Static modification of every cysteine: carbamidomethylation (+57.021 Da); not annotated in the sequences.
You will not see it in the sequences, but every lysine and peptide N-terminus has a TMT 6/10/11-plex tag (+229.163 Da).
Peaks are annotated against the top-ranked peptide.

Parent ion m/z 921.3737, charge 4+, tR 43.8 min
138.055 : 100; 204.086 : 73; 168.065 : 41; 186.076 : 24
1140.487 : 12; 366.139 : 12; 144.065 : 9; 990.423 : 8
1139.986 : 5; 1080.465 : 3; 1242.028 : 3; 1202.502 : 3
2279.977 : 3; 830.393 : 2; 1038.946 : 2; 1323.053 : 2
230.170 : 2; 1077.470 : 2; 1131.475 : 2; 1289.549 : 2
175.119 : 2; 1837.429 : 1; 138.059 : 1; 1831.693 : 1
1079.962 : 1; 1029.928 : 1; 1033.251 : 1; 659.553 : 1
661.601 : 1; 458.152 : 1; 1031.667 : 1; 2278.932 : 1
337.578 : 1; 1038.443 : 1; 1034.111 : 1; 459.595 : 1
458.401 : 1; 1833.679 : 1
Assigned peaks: 175.12: y1; 830.39: y7; 990.42: y8; 1202.50: y10; 138.06: HexNAc fragment oxonium; 144.07: HexNAc fragment oxonium; 168.07: HexNAc-2H2O oxonium; 186.08: HexNAc-H2O oxonium; 204.09: HexNAc oxonium; 366.14: HexHexNAc oxonium; 1038.44: Y0^2; 1139.99: Y1^2; 2278.93: Y1; 230.17: tag ion; 1038.95: Y0^2 isotope; 1140.49: Y1^2 isotope
Peptide call: GPNCSEPDCPGNCNLR, glycosylated (about 1607 Da of glycan, composition uncertain) 0.90

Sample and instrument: The material is from Mus musculus. Sample details: material: primary lung fibroblasts; tmt channels: control, hypoosmotic, hyperosmotic, low temperature, high temperature (duplicates) mixed in one run. Proteins were proteolysed with trypsin. Fragmentation by HCD; spectra measured on Q Exactive.